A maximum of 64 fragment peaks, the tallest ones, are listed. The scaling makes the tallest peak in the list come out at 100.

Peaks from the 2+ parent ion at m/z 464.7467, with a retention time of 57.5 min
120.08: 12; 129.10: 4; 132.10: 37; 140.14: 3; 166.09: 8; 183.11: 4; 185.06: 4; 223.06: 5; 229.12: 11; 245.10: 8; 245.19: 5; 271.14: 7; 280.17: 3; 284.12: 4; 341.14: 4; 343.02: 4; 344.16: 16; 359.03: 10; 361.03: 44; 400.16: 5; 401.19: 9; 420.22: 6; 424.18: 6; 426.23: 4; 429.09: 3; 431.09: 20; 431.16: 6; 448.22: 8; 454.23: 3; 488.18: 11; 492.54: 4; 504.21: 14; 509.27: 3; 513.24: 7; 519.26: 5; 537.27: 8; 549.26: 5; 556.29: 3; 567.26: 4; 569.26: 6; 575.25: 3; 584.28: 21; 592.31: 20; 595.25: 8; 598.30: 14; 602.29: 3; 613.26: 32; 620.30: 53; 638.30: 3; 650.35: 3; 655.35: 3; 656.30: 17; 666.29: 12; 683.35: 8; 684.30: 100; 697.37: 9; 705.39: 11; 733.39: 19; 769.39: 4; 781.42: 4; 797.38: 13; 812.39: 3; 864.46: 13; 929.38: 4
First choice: M(ox)PVGPDAIL
ID confidence: almost certain, 99%
Mods: oxidation on M1
Chemical formula: C41H69N9O13S
Intensity explained: 50%
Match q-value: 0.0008
Protein match: Large proline-rich protein BAG6 (BAG6, P46379)
Protein's organism: Homo sapiens
Stretches of unproven order: M1-P2, P5-D6
Fragment assignments:
132.10,y_1
245.10,b_2
245.19,y_2
280.17,b_3-64
284.12,int(PDA)
341.14,int(GPDA)
344.16,b_3
401.19,b_4
537.27,int(PVGPDA)
549.26,b_6-64
595.25,b_6-18
613.26,b_6
620.30,b_7-64
656.30,a_7
666.29,b_7-18
684.30,b_7
733.39,b_8-64
769.39,a_8
797.38,b_8

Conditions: Sample source (organism): Homo sapiens. The sample: strain: C1R.B*35:01; material: B-lymphoblastoid cells; genotype: transfected with HLA-B*35:01; treatment: uninfected; extract: HLA class I peptides immunopurified with W6/32 antibody; fraction: pool 5. The peptides were measured without protease digestion. Instrument = Q Exactive.